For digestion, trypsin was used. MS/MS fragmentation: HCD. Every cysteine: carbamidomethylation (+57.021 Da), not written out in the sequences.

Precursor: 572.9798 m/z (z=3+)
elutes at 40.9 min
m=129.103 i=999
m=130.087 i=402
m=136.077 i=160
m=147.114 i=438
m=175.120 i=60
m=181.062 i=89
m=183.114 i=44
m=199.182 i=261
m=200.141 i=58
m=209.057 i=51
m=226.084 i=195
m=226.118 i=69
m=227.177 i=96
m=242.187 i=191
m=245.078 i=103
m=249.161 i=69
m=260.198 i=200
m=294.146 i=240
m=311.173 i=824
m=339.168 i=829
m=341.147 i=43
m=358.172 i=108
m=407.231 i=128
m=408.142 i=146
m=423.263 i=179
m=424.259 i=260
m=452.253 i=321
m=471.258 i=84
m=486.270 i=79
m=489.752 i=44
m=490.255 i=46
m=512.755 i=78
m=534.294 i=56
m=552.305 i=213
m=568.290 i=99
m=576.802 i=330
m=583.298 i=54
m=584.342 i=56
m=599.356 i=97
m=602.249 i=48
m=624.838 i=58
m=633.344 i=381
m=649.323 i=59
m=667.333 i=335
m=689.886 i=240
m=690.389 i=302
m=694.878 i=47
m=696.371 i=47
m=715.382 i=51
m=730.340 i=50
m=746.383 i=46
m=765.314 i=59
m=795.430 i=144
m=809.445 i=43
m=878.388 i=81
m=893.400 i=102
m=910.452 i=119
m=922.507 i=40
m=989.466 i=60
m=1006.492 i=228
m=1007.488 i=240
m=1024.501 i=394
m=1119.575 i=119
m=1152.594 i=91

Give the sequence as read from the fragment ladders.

Precursor neutral mass is 1715.918 Da (m/z 572.9798, charge state 3+).

y series from the C-terminal end, starting value H2O + H+ (19.018):
y1 147.114: +128.096 = K
y2 260.198: +113.084 = L/I
y3 423.263: +163.065 = Y
y4 552.305: +129.042 = E
y5 667.333: +115.028 = D
y6 795.430: +128.097 = K
y7 910.452: +115.022 = D
y8 1024.501: +114.049 = N
y9 1152.594: +128.093 = K
Step from the last y ion to MH+: 564.33 = residues not identified by this step

The b series is read from the N-terminus and starts from a proton (1.007):
b? 226.084: +225.077 = residues not identified by this step
b? 339.168: +113.084 = L/I
b? 452.253: +113.085 = L/I
b? 922.507: +470.254 = residues not identified by this step

Between the cleavages of b 452.253 and y 1152.594, by the precursor mass: 113.09 = L/I

That gives {225.077}LLLKNDKDEYLK; these steps do not settle the rest. Mass does not tell L from I, so L stands for either.

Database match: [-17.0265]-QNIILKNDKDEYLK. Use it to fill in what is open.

[-17.0265]-QN weighs 225.075, for the gap of 225.077.
Calculated mass 1715.909 Da; observed 1715.918 Da.

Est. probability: 0.99
What each peak is: 129.10 y1-H2O | 339.17 b3 | 311.17 a3 | 147.11 y1 | 130.09 y1-NH3 | 1024.50 y8 | 633.34 y10^2+ | 667.33 y5 | 576.80 y9^2+ | 452.25 b4 | 690.39 y11^2+ isotope | 199.18 int II-CO | 424.26 a4 | 1007.49 y8-H2O isotope | 689.89 y11^2+ | 1006.49 y8-H2O | 552.31 y4 | 260.20 y2 | 226.08 b2 | 242.19 y2-H2O | 423.26 y3 | 136.08 immonium Y | 408.14 int DEY | 795.43 y6 | 910.45 y7 | 358.17 int KND | 245.08 int DE | 568.29 y9-NH3^2+ | 227.18 int II | 1152.59 y9 | 471.26 int LKND | 486.27 int KNDK | 512.76 y8^2+ | 649.32 y5-H2O | 534.29 y4-H2O | 209.06 b2-NH3 | 922.51 b8